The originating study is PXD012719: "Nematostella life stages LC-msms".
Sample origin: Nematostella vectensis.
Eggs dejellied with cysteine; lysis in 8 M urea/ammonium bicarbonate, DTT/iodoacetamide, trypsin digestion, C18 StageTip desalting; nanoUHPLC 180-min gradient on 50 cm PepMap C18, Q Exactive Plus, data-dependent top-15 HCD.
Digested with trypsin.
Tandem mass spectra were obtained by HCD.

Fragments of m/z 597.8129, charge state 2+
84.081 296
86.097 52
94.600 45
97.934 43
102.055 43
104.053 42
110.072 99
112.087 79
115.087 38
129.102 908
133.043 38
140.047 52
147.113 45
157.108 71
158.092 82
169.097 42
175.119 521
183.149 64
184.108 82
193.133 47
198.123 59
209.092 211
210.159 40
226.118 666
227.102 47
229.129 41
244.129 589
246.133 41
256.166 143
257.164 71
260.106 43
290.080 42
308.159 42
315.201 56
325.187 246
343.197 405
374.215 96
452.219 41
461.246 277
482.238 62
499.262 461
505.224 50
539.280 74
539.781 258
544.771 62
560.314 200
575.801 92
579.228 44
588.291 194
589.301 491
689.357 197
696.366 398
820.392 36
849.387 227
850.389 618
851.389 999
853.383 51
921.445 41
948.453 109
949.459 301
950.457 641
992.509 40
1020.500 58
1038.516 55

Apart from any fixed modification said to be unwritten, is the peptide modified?
No modifications to list.

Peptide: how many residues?
A total of 10 residues.

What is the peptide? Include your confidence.
RLNDYGTTVR
Estimated confidence: near certain, 99%

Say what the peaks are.
86.097 = immonium L/I; 112.087 = immonium R-NH3; 157.108 = y1-H2O; 158.092 = y1-NH3; 175.119 = y1; 257.164 = y2-NH3; 452.219 = b8-H2O 2+; 482.238 = b4-NH3; 499.262 = b4; 589.301 = parent-NH3 2+; 696.366 = y6; 820.392 = b7; 921.445 = b8; 992.509 = a9; 1020.500 = b9; 1038.516 = y9

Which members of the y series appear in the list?
y1, y6 and y9.

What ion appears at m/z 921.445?
Peak at m/z 921.445, assigned b8: the first 8 residues (RLNDYGTT), charge 1+.

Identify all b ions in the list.
b4, b7, b8 and b9.